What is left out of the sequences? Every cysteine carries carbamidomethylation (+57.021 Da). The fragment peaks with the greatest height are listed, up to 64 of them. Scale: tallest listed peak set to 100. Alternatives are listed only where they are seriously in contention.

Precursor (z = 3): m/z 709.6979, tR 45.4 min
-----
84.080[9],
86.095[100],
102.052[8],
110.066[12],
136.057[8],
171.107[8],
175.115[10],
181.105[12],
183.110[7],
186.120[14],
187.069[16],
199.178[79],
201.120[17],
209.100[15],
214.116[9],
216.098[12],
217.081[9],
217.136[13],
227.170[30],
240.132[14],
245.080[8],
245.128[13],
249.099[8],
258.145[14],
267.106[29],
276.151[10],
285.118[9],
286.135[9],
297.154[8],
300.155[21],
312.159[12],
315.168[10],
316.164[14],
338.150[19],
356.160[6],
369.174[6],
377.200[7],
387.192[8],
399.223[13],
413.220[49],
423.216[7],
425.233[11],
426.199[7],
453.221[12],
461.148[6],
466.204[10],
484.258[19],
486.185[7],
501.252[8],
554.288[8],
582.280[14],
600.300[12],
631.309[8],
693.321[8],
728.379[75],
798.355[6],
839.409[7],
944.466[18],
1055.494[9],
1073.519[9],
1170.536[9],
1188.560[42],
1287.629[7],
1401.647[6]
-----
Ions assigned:
mz,ion
84.080,imm. K-17
86.095,imm. L/I
199.178,a2
216.098,int TN
217.081,int ES
217.136,int PF-28
227.170,b2
245.080,int DE
245.128,int PF
258.145,y2-18
276.151,y2
300.155,int IGE
315.168,int VTN
316.164,y5^2
338.150,int AHE
387.192,int GEVT
399.223,int IGEV
413.220,y3
484.258,y4
582.280,int PFAHE
631.309,y5
728.379,y6
839.409,y7-18
944.466,y8
1055.494,y9-18
1073.519,y9
1170.536,y10-18
1188.560,y10
1287.629,y11
1401.647,y12
What it could be:
  ILIGEVTNVDESEPFAHEK [99%]
Formula: C94H147N23O33
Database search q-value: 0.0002
Measured neutral mass: 2126.072 Da
Order not fixed by the main ion series: I3-T7, S12-E13, E18-K19

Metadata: Protein cleavage by trypsin.